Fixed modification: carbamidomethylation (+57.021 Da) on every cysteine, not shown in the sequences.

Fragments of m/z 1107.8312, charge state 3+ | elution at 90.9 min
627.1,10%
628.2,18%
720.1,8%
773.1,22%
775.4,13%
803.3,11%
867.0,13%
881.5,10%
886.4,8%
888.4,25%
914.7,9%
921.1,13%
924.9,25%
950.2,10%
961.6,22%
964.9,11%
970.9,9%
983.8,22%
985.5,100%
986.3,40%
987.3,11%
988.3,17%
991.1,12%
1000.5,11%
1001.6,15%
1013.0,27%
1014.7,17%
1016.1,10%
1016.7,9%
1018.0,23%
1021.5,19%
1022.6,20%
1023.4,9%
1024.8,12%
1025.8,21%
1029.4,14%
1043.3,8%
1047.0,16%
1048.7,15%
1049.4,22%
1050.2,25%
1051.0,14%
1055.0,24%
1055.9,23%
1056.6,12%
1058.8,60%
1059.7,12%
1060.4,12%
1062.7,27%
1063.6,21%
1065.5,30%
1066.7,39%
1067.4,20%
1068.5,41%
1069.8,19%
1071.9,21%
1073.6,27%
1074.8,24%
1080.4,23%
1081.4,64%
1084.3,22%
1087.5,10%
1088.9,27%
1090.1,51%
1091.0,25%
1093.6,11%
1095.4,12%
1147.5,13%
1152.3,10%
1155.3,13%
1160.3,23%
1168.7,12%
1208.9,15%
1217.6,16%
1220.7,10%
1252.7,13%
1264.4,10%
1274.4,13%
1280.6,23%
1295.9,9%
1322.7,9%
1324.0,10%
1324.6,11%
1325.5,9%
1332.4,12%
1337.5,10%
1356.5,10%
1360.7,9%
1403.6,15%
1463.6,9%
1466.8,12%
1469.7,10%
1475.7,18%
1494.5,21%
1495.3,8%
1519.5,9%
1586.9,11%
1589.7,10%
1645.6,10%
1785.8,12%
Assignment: YGNPPVFITEN[+0.9840]GIADVEGDESMPDPLDDWK
How sure: 70%
Observed mass: 3320.472 Da
Fragment assignments:
985.5  y8
1332.4  y11 +ESM
867.0  y15^2
1016.7  y18^2 +IAD
1274.4  y23^2
1494.5  y27^2
628.2  b6
775.4  b7 +F
1403.6  b13
1589.7  b15 +AD
888.4  y7 or b8
1217.6  y22^2 or b23^2
986.3  y8 isotope

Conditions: The proteins had been digested by trypsin. Fragmented by CID. Fragments were measured at unit resolution, so match them within 0.5 m/z.